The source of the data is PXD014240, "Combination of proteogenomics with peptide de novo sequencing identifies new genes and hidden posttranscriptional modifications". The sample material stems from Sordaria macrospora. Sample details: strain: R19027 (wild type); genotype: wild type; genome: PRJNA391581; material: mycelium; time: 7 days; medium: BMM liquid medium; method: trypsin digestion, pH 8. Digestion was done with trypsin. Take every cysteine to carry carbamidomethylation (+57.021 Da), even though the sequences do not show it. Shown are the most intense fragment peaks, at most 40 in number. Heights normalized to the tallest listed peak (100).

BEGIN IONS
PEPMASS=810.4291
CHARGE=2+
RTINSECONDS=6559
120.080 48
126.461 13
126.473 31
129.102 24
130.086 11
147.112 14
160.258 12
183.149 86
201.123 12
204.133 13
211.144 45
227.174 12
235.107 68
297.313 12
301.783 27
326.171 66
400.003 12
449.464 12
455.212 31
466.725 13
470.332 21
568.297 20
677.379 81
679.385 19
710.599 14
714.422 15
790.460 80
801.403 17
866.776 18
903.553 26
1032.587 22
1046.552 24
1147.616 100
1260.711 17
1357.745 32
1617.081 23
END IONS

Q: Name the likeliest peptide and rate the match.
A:
#1 DFPLDELLSATTLGK (prob. 99%)

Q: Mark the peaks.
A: 120.080 is F immonium, 129.102 is y1-H2O, 130.086 is y1-NH3, 147.112 is y1, 183.149 is internal PL-CO, 201.123 is internal LS, 204.133 is y2, 211.144 is internal PL, 227.174 is internal LL, 235.107 is a2, 326.171 is internal PLD, 455.212 is internal PLDE, 568.297 is internal PLDEL, 677.379 is y7, 679.385 is y13(2+), 790.460 is y8, 903.553 is y9, 1032.587 is y10, 1147.616 is y11, 1260.711 is y12, 1357.745 is y13

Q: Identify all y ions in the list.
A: y1, y2, y7, y8, y9, y10, y11, y12 and y13.